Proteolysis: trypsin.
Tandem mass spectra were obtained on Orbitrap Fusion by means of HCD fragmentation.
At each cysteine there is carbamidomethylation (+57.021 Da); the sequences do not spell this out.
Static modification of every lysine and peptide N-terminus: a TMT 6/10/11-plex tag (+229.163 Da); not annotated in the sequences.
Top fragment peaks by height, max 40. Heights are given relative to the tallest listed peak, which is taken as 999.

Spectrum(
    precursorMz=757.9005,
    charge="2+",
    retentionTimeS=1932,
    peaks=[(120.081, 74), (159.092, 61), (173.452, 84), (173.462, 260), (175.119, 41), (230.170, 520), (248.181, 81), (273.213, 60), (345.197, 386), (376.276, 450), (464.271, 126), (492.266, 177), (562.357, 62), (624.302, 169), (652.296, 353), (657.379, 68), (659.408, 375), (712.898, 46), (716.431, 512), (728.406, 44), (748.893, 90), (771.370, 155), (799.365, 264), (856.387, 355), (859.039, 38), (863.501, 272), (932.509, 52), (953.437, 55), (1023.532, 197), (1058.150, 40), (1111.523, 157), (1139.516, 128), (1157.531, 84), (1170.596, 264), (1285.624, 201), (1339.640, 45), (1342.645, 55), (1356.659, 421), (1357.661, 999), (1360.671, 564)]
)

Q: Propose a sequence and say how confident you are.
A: DFCFGPWK (very high, 99%)

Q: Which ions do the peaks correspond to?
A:
230.170 cleaved tag
716.431 y4
376.276 y1
345.197 b1
659.408 y3
856.387 b5
652.296 b3
863.501 y5
1170.596 y7
799.365 b4
1023.532 y6
492.266 b2
624.302 a3
1111.523 a7
771.370 a4
1139.516 b7
464.271 a2
748.893 parent-18^2
120.081 immonium F
562.357 y2
159.092 immonium W
953.437 b6

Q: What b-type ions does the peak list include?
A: b1, b2, b3, b4, b5, b6 and b7.